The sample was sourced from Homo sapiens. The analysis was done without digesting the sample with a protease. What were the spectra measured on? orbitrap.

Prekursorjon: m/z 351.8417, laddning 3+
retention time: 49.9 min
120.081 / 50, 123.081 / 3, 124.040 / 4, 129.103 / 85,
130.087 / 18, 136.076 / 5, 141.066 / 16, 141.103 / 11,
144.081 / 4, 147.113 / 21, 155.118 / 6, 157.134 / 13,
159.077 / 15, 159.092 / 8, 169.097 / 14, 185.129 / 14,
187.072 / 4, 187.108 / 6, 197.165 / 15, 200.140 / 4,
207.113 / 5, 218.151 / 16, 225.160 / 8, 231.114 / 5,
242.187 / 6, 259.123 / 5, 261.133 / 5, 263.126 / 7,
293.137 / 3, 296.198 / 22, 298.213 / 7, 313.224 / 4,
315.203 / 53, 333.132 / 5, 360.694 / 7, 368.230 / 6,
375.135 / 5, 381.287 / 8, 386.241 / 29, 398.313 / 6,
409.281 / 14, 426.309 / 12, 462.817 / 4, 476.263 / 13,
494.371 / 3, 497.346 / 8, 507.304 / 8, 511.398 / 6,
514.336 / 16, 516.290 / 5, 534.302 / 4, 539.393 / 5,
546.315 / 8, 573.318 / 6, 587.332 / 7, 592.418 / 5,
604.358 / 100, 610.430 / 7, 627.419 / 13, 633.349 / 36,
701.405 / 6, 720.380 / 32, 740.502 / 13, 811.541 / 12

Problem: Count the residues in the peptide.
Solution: Residues: 9.

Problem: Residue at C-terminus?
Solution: Tryptophan (W).

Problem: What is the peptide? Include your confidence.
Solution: GEFSSGRKW
Est. probability: 0.99
Other candidates: none in contention

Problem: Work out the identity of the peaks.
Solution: y4 = 546.315 | y5 = 633.349 | y6 = 720.380 | y6^2 = 360.694 | b2 = 187.072 | a2 = 159.077 | immonium F = 120.081 | immonium W = 159.092
Likely co-fragmented peptide: KLALLKAPAK (3+), giving y1 = 147.113 | y2 = 218.151 | b2 = 242.187 | b3 = 313.224 | y3 = 315.203 | y4 = 386.241 | b4 = 426.309 | y5 = 514.336 | b5 = 539.393 | y6 = 627.419 | y7 = 740.502 | y8 = 811.541